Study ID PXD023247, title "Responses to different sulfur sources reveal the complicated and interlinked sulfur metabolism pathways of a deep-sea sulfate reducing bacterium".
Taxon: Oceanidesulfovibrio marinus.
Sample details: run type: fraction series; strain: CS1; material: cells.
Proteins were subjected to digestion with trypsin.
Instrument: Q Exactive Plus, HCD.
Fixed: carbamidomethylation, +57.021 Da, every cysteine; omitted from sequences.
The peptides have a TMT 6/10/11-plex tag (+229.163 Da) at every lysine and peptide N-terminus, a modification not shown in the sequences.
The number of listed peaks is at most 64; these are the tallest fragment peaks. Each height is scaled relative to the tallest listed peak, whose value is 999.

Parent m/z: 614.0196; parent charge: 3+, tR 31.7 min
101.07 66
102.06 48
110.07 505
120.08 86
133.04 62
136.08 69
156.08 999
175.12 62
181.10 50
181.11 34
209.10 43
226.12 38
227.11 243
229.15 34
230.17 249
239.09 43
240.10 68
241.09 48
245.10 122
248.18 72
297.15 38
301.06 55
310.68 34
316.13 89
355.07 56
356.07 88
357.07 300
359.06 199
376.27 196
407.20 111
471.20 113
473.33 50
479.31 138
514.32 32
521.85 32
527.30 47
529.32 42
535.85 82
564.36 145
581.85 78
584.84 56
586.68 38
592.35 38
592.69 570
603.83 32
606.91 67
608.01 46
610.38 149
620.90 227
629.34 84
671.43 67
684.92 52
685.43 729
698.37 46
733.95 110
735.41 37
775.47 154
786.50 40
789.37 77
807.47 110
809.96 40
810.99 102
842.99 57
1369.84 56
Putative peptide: LKQEIGLEPM[+15.9949]AH (99%)
Molecular formula: C76[13C]8H140N18[15N]2O23S
Error: +2.2 ppm
Explained intensity: 62%
Backbone bonds with an ion: 8 of 11
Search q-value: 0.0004
From protein: Methylenetetrahydrofolate reductase (metF, A0A6P1ZMM6)
Location: 66-77
Neutral mass: 1839.037 Da
Specificity: one end was not made by the enzyme
Residues the ladder does not order: L1-E4
Interpreted peaks: Imm-Q at 101.07, Imm-E at 102.06, Imm-H at 110.07, y1+ at 156.08, y2-H2O+ at 209.10, y2+ at 227.11, cleaved tag at 230.17, internal PM[+15.9949] at 245.10, internal PM[+15.9949]A at 316.13, y4-CH4SO+ at 407.20, y4+ at 471.20, b4++ at 479.31, b5++ at 535.85, b6++ at 564.36, p-CH4SO+++ at 592.69, p-H2O+++ at 608.01, b7++ at 620.90, b8++ at 685.43, b9++ at 733.95, b10++ at 807.47, b11++ at 842.99, b8+ at 1369.84